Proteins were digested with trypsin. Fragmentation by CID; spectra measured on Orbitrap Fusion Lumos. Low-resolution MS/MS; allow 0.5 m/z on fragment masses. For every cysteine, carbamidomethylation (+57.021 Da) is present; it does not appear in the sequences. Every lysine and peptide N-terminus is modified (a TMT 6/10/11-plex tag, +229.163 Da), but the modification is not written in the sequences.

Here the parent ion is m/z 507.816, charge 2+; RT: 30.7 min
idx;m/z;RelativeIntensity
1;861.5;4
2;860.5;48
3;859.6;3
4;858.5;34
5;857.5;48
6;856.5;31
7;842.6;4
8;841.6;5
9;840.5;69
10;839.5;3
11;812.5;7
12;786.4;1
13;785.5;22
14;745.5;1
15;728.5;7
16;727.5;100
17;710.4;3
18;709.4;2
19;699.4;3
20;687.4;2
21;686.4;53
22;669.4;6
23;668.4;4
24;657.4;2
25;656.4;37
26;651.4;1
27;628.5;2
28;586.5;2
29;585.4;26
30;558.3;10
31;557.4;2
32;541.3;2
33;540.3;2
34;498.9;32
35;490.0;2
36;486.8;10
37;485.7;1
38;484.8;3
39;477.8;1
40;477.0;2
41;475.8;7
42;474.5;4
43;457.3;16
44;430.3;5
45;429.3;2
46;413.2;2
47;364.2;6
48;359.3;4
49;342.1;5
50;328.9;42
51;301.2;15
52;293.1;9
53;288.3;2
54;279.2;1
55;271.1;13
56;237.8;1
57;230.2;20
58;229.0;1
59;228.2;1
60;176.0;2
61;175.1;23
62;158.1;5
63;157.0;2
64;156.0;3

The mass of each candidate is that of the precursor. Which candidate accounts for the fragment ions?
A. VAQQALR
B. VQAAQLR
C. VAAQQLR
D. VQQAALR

D
Ion matches (b and y): 9 for A, 10 for B, 6 for C and 13 for D.

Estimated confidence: firm
Peak annotations: 727.5 -> b5+, 840.5 -> b6+, 686.4 -> y6+, 656.4 -> b4+, 498.9 -> parent-H2O++, 585.4 -> b3+, 175.1 -> y1+, 457.3 -> b2+, 301.2 -> a1+, 558.3 -> y5+, 728.5 -> b5+ M+1, 812.5 -> a6+, 669.4 -> y6-NH3+, 158.1 -> y1-NH3+, 430.3 -> y4+, 841.6 -> b6+ M+1, 668.4 -> y6-H2O+, 359.3 -> y3+, 710.4 -> b5-NH3+, 699.4 -> a5+, 687.4 -> y6+ M+1, 557.4 -> a3+, 288.3 -> y2+, 657.4 -> b4+ M+1, 586.5 -> b3+ M+1